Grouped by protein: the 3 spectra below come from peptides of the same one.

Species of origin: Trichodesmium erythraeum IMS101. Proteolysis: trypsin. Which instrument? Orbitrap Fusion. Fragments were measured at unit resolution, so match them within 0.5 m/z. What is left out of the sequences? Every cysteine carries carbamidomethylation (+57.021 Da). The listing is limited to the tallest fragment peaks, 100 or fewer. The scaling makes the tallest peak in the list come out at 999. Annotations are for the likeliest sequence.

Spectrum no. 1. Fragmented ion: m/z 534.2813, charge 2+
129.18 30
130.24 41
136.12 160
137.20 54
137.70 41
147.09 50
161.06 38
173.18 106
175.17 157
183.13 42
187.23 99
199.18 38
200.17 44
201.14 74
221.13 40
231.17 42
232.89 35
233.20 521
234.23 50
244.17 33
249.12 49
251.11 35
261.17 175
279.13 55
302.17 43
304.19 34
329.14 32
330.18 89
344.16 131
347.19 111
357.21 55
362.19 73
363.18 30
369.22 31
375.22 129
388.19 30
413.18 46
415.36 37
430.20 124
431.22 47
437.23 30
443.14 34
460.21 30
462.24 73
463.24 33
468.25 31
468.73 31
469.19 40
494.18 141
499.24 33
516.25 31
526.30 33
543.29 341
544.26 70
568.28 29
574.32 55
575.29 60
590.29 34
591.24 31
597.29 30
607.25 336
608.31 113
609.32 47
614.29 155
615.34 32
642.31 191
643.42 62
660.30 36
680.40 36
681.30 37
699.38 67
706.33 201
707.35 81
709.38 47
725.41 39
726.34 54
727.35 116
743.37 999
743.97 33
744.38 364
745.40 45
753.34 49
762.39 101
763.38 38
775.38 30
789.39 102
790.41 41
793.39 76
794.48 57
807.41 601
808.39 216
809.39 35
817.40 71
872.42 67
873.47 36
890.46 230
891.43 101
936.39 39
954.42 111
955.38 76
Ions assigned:
mz,ion
175.17,y1
347.19,y3
494.18,y4
607.25,y5
706.33,y6
807.41,y7
954.42,y8
261.17,b2
362.19,b3
574.32,b5
329.14,y3-18
330.18,y3-17
590.29,y5-17
789.39,y7-18
344.16,b3-18
233.20,a2
608.31,y5+i
707.35,y6+i
808.39,y7+i
955.38,y8+i
Top hit: IFTVLM(ox)GDR - 99%

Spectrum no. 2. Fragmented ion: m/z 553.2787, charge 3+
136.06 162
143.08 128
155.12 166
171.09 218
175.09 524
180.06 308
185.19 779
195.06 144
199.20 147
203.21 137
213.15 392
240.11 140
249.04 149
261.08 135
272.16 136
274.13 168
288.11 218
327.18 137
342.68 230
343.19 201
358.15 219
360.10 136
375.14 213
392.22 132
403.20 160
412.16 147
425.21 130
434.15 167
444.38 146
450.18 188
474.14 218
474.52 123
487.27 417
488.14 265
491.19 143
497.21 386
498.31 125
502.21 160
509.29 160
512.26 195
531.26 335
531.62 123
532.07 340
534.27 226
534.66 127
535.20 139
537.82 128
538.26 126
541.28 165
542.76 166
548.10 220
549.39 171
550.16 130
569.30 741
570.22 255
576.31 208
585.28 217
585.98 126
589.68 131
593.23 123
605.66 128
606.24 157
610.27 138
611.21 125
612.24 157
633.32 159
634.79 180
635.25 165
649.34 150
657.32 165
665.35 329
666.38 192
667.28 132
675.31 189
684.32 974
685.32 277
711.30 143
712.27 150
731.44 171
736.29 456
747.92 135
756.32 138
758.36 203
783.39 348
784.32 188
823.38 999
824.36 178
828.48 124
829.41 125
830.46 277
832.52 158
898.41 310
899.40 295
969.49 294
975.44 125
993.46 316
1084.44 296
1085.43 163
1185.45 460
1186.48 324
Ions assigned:
mz,ion
175.09,y1
288.11,y2
425.21,y3
512.26,y4
569.30,y5
684.32,y6
783.39,y7
392.22,y7^2
898.41,y8
450.18,y8^2
969.49,y9
1084.44,y10
542.76,y10^2
1185.45,y11
593.23,y11^2
213.15,b2
185.19,a2
570.22,y5+i
685.32,y6+i
784.32,y7+i
1085.43,y10+i
1186.48,y11+i
Top hit: VIIM(ox)TDADVDGSHIR - 99%

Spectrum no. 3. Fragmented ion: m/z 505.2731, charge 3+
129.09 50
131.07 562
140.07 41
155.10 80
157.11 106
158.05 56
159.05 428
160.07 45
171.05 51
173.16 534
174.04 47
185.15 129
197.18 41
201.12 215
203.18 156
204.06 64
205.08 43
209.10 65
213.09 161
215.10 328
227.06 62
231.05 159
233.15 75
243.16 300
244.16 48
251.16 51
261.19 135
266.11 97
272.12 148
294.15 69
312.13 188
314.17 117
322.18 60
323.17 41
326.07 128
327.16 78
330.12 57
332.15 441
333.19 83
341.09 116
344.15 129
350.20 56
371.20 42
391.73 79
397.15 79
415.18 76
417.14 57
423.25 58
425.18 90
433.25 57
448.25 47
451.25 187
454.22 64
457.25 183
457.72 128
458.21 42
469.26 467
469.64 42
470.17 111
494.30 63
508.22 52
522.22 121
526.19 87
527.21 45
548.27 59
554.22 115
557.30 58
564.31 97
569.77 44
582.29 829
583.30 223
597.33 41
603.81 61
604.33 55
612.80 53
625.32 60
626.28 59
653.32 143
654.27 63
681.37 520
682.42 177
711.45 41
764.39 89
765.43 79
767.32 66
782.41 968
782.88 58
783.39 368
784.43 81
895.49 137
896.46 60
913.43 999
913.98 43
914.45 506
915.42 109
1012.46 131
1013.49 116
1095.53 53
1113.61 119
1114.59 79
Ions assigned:
mz,ion
261.19,y3
332.15,y4
469.26,y5
582.29,y6
681.37,y7
341.09,y7^2
782.41,y8
391.73,y8^2
913.43,y9
457.25,y9^2
1012.46,y10
1113.61,y11
557.30,y11^2
159.05,b2
272.12,b3
417.14,b8^2
129.09,y1-18
243.16,y3-18
314.17,y4-18
451.25,y5-18
564.31,y6-18
764.39,y8-18
895.49,y9-18
1095.53,y11-18
131.07,a2
682.42,y7+i
1114.59,y11+i
Top hit: SALETVMTVLHAGGK - 99%

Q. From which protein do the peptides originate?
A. DNA topoisomerase (ATP-hydrolyzing) (Tery_3961, Q10XN8).

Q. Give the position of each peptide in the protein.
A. SALETVMTVLHAGGK (89-103), VIIMTDADVDGSHIR (746-760), IFTVLMGDR (861-869).

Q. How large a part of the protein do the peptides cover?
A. In residues: 39 of 891, or 4%.